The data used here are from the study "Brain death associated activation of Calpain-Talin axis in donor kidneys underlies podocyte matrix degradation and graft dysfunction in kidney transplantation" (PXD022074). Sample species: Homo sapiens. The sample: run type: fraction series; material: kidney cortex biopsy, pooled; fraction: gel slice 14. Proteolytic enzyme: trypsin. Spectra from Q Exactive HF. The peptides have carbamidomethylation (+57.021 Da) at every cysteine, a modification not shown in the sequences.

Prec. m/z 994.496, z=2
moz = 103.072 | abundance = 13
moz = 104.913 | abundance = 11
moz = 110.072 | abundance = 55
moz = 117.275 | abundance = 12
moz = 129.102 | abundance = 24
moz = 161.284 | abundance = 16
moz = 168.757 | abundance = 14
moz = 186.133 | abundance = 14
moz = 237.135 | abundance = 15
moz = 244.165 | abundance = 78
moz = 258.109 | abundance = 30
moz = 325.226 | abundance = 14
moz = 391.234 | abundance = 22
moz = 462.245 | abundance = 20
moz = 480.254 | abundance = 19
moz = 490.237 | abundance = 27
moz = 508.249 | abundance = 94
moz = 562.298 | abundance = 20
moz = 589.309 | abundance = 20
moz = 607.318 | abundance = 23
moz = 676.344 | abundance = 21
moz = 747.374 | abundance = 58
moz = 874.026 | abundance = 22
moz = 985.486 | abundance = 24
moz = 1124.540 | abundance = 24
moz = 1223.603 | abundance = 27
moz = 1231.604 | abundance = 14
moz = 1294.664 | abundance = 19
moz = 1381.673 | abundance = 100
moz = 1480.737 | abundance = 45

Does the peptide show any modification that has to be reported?
Nope.

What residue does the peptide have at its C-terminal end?
K, lysine.

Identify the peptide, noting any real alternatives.
1. EQLHVSAVETFANGNFPK - near certain, 99%

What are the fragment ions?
{"110.072": "H immonium", "129.102": "y1-H2O", "237.135": "internal-HV", "244.165": "y2", "258.109": "b2", "391.234": "y3", "480.254": "a4", "490.237": "b4-H2O", "508.249": "b4", "562.298": "y5", "589.309": "b5-H2O", "607.318": "b5", "676.344": "y6", "747.374": "y7", "985.486": "precursor-H2O++", "1124.540": "y10", "1223.603": "y11", "1294.664": "y12", "1381.673": "y13", "1480.737": "y14"}

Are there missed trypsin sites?
The peptide contains none.

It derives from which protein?
Tetratricopeptide repeat protein 38 (TTC38, Q5R3I4), residues 109 to 126.